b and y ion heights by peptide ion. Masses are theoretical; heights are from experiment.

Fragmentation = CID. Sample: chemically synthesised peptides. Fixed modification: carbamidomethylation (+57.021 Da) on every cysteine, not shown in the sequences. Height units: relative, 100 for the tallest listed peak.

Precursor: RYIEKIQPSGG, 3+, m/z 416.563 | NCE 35
133.061=5.9 <y(2)>;217.132=0.1 <b(3)(2+)>;220.093=0.7 <y(3)>;281.653=0.5 <b(4)(2+)>;317.146=58.5 <y(4)>;320.172=0.6 <b(2)>;343.695=0.8 <y(7)(2+)>;345.700=1.7 <b(5)(2+)>;402.242=10.5 <b(6)(2+)>;408.217=3.6 <y(8)(2+)>;
433.256=2.1 <b(3)>;445.204=3.2 <y(5)>;466.272=100.0 <b(7)(2+)>;514.798=2.9 <b(8)(2+)>;546.290=0.2 <y(10)(2+)>;558.288=99.8 <y(6)>;558.314=99.8 <b(9)(2+)>;562.298=3.5 <b(4)>;586.825=22.1 <b(10)(2+)>;686.383=0.6 <y(7)>;
690.393=0.6 <b(5)>;803.477=0.4 <b(6)>;815.426=0.1 <y(8)>;931.536=0.1 <b(7)>

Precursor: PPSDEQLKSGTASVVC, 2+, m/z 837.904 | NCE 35
278.117=9.5 <y(2)>;282.145=4.0 <b(3)>;377.185=1.1 <y(3)>;397.172=30.6 <b(4)>;448.230=0.6 <b(8)(2+)>;464.217=2.9 <y(4)>;491.746=1.3 <b(9)(2+)>;511.271=1.1 <y(10)(2+)>;520.256=1.0 <b(10)(2+)>;526.214=19.0 <b(5)>;
535.254=2.5 <y(5)>;570.780=3.7 <b(11)(2+)>;575.300=3.5 <y(11)(2+)>;606.299=9.0 <b(12)(2+)>;636.302=8.3 <y(6)>;649.815=6.1 <b(13)(2+)>;654.273=30.5 <b(6)>;693.324=4.2 <y(7)>;697.335=0.9 <y(13)(2+)>;699.349=45.3 <b(14)(2+)>;
748.883=73.3 <b(15)(2+)>;767.357=100.0 <b(7)>;780.356=17.2 <y(8)>;789.377=18.7 <y(15)(2+)>;895.452=73.2 <b(8)>;908.451=20.9 <y(9)>;982.484=13.4 <b(9)>;1021.535=11.3 <y(10)>;1039.505=9.7 <b(10)>;1140.553=13.4 <b(11)>;
1149.593=4.8 <y(11)>;1211.590=27.0 <b(12)>;1278.636=14.2 <y(12)>;1298.622=9.7 <b(13)>;1393.663=1.4 <y(13)>;1397.691=20.0 <b(14)>;1480.695=3.4 <y(14)>;1496.759=8.6 <b(15)>;1577.748=7.9 <y(15)>

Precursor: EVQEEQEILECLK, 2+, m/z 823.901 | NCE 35
260.197=3.3 <y(2)>;357.177=4.3 <b(3)>;388.223=1.4 <y(6)(2+)>;420.228=43.0 <y(3)>;486.219=4.0 <b(4)>;549.270=98.4 <y(4)>;581.295=0.7 <y(9)(2+)>;615.262=9.1 <b(5)>;645.816=2.9 <y(10)(2+)>;662.354=100.0 <y(5)>;
709.845=61.2 <y(11)(2+)>;743.321=8.9 <b(6)>;759.379=1.5 <y(12)(2+)>;775.438=37.7 <y(6)>;872.363=13.3 <b(7)>;904.481=39.8 <y(7)>;985.447=33.5 <b(8)>;1032.539=47.4 <y(8)>;1098.531=42.3 <b(9)>;1161.582=32.7 <y(9)>;
1227.574=23.2 <b(10)>;1290.625=30.1 <y(10)>;1387.605=5.1 <b(11)>;1418.683=4.7 <y(11)>;1500.689=9.7 <b(12)>

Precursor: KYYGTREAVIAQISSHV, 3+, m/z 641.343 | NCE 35
215.108=0.6 <y(4)(2+)>;228.118=0.2 <b(3)(2+)>;255.145=4.4 <y(2)>;271.650=0.2 <y(5)(2+)>;292.166=2.2 <b(2)>;307.153=0.2 <b(5)(2+)>;335.680=0.4 <y(6)(2+)>;342.177=2.4 <y(3)>;371.198=4.9 <y(7)(2+)>;385.203=0.7 <b(6)(2+)>;
427.740=1.2 <y(8)(2+)>;429.209=9.9 <y(4)>;449.725=1.1 <b(7)(2+)>;455.229=0.7 <b(3)>;477.274=1.8 <y(9)(2+)>;485.243=2.5 <b(8)(2+)>;512.250=1.0 <b(4)>;512.793=1.0 <y(10)(2+)>;534.777=12.4 <b(9)(2+)>;542.293=11.7 <y(5)>;
577.314=5.6 <y(11)(2+)>;591.319=20.6 <b(10)(2+)>;613.298=3.3 <b(5)>;626.838=16.5 <b(11)(2+)>;655.365=1.1 <y(12)(2+)>;670.352=5.0 <y(6)>;690.867=6.2 <b(12)(2+)>;705.889=1.0 <y(13)(2+)>;734.399=10.7 <y(14)(2+)>;741.389=16.8 <y(7)>;
747.409=10.8 <b(13)(2+)>;769.399=0.8 <b(6)>;790.925=5.9 <b(14)(2+)>;815.931=52.2 <y(15)(2+)>;834.441=9.3 <b(15)(2+)>;854.473=9.3 <y(8)>;897.463=100.0 <y(16)(2+)>;898.442=32.6 <b(7)>;902.971=4.4 <b(16)(2+)>;953.541=2.1 <y(9)>;
969.479=1.0 <b(8)>;1024.579=0.8 <y(10)>;1068.547=3.6 <b(9)>;1153.621=0.5 <y(11)>;1181.631=1.6 <b(10)>;1252.668=1.6 <b(11)>;1309.722=0.1 <y(12)>;1380.727=0.2 <b(12)>;1410.770=0.1 <y(13)>;1580.843=0.1 <b(14)>

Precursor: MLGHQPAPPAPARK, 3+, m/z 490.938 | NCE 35
147.113=0.7 <y(1)>;152.111=0.1 <y(2)(2+)>;220.110=0.3 <b(4)(2+)>;236.156=1.6 <y(4)(2+)>;245.132=3.0 <b(2)>;284.139=0.7 <b(5)(2+)>;303.214=0.4 <y(2)>;320.200=3.8 <y(6)(2+)>;368.727=100.0 <y(7)(2+)>;374.251=0.8 <y(3)>;
404.245=1.5 <y(8)(2+)>;416.710=20.9 <b(8)(2+)>;439.212=3.4 <b(4)>;452.772=6.1 <y(9)(2+)>;465.237=4.2 <b(9)(2+)>;471.304=21.8 <y(4)>;500.755=4.8 <b(10)(2+)>;542.341=2.6 <y(5)>;549.282=0.5 <b(11)(2+)>;567.271=5.2 <b(5)>;
584.800=1.4 <b(12)(2+)>;585.331=1.9 <y(11)(2+)>;613.841=14.6 <y(12)(2+)>;639.394=23.1 <y(6)>;662.851=4.4 <b(13)(2+)>;664.324=1.8 <b(6)>;670.383=5.9 <y(13)(2+)>;735.361=51.6 <b(7)>;736.446=42.6 <y(7)>;807.484=0.7 <y(8)>;
832.413=0.4 <b(8)>;904.536=0.5 <y(9)>;1000.503=0.7 <b(10)>;1032.595=0.1 <y(10)>

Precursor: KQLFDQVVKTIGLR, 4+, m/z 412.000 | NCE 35
129.084=2.5 <b(2)(2+)>;173.116=2.0 <y(3)(2+)>;175.119=1.7 <y(1)>;229.658=1.0 <y(4)(2+)>;229.822=1.0 <y(6)(3+)>;257.161=1.5 <b(2)>;259.160=1.9 <b(4)(2+)>;262.845=3.5 <y(7)(3+)>;280.182=1.2 <y(5)(2+)>;288.203=2.1 <y(2)>;
295.868=6.3 <y(8)(3+)>;316.674=13.8 <b(5)(2+)>;338.554=12.4 <y(9)(3+)>;344.229=10.2 <y(6)(2+)>;345.224=27.0 <y(3)>;362.882=1.3 <b(9)(3+)>;370.245=13.2 <b(3)>;376.896=9.6 <y(10)(3+)>;380.703=19.1 <b(6)(2+)>;393.763=100.0 <y(7)(2+)>;
396.564=5.2 <b(10)(3+)>;425.919=8.8 <y(11)(3+)>;430.237=19.0 <b(7)(2+)>;434.259=10.4 <b(11)(3+)>;443.298=54.3 <y(8)(2+)>;453.266=1.1 <b(12)(3+)>;458.309=4.2 <y(4)>;463.614=3.7 <y(12)(3+)>;479.771=1.3 <b(8)(2+)>;506.300=0.8 <y(13)(3+)>;
507.327=10.7 <y(9)(2+)>;517.313=8.9 <b(4)>;543.819=4.6 <b(9)(2+)>;559.356=2.3 <y(5)>;564.840=7.6 <y(10)(2+)>;594.343=12.2 <b(10)(2+)>;632.340=8.6 <b(5)>;638.375=0.6 <y(11)(2+)>;650.885=3.2 <b(11)(2+)>;679.396=0.4 <b(12)(2+)>;
687.451=0.3 <y(6)>;760.399=8.2 <b(6)>;786.520=0.1 <y(7)>;859.467=0.2 <b(7)>;958.536=0.3 <b(8)>;1086.631=0.1 <b(9)>

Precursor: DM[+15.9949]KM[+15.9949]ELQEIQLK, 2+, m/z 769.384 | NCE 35
260.197=3.7 <y(2)>;263.070=2.1 <b(2)>;388.255=6.3 <y(3)>;390.667=1.7 <b(6)(2+)>;391.165=4.7 <b(3)>;436.266=1.0 <y(7)(2+)>;501.340=10.1 <y(4)>;519.218=3.5 <b(8)(2+)>;538.200=3.1 <b(4)>;574.305=2.5 <y(9)(2+)>;
630.382=15.9 <y(5)>;638.352=19.0 <y(10)(2+)>;639.789=13.8 <b(10)(2+)>;667.243=4.8 <b(5)>;696.331=10.8 <b(11)(2+)>;711.870=100.0 <y(11)(2+)>;758.441=14.5 <y(6)>;780.327=3.6 <b(6)>;871.525=11.2 <y(7)>;908.385=4.7 <b(7)>;
1000.567=13.4 <y(8)>;1037.428=6.2 <b(8)>;1147.603=17.9 <y(9)>;1150.512=7.7 <b(9)>;1275.698=2.4 <y(10)>;1278.570=4.4 <b(10)>;1391.655=3.0 <b(11)>;1422.733=0.2 <y(11)>

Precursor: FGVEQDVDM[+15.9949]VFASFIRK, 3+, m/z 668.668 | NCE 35
205.097=3.4 <b(2)>;282.187=0.3 <y(4)(2+)>;303.214=1.2 <y(2)>;304.166=6.2 <b(3)>;325.703=0.5 <y(5)(2+)>;361.221=1.1 <y(6)(2+)>;416.298=1.7 <y(3)>;433.208=5.9 <b(4)>;434.756=1.7 <y(7)(2+)>;484.290=0.5 <y(8)(2+)>;
557.807=3.2 <y(9)(2+)>;561.267=4.1 <b(5)>;563.366=1.5 <y(4)>;615.321=11.2 <y(10)(2+)>;650.398=6.3 <y(5)>;664.855=0.1 <y(11)(2+)>;676.294=0.7 <b(6)>;721.436=5.4 <y(6)>;722.369=39.7 <y(12)(2+)>;775.362=2.1 <b(7)>;
786.398=55.8 <y(13)(2+)>;850.919=100.0 <y(14)(2+)>;868.504=5.9 <y(7)>;890.389=1.9 <b(8)>;900.453=25.4 <y(15)(2+)>;928.964=32.6 <y(16)(2+)>;929.446=32.6 <b(16)(2+)>;967.572=0.5 <y(8)>;1037.424=2.8 <b(9)>;1114.608=0.8 <y(9)>;
1136.493=2.3 <b(10)>;1229.635=0.3 <y(10)>;1283.561=0.3 <b(11)>;1328.703=0.5 <y(11)>;1354.598=0.2 <b(12)>;1443.730=0.1 <y(12)>;1571.789=0.1 <y(13)>

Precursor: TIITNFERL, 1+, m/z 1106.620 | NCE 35
328.223=1.7 <b(3)>;417.246=2.4 <y(3)>;429.271=9.2 <b(4)>;543.314=4.1 <b(5)>;564.314=22.3 <y(4)>;678.357=6.4 <y(5)>;690.382=7.2 <b(6)>;779.405=8.7 <y(6)>;819.425=6.5 <b(7)>;892.489=6.7 <y(7)>;
975.526=100.0 <b(8)>;1005.573=4.6 <y(8)>

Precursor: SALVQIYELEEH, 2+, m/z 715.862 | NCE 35
272.160=23.8 <b(3)>;285.119=6.0 <y(2)>;371.229=29.3 <b(4)>;410.180=0.6 <y(6)(2+)>;414.162=32.4 <y(3)>;499.287=14.6 <b(5)>;527.246=25.2 <y(4)>;530.751=3.6 <y(8)(2+)>;580.285=8.2 <y(9)(2+)>;612.372=46.8 <b(6)>;
636.827=24.6 <y(10)(2+)>;656.289=35.2 <y(5)>;672.346=2.1 <y(11)(2+)>;775.435=17.5 <b(7)>;819.352=100.0 <y(6)>;904.477=17.9 <b(8)>;932.436=52.8 <y(7)>;1017.562=30.2 <b(9)>;1060.495=89.5 <y(8)>;1146.604=6.3 <b(10)>;
1159.563=23.4 <y(9)>;1272.647=4.1 <y(10)>;1275.647=2.1 <b(11)>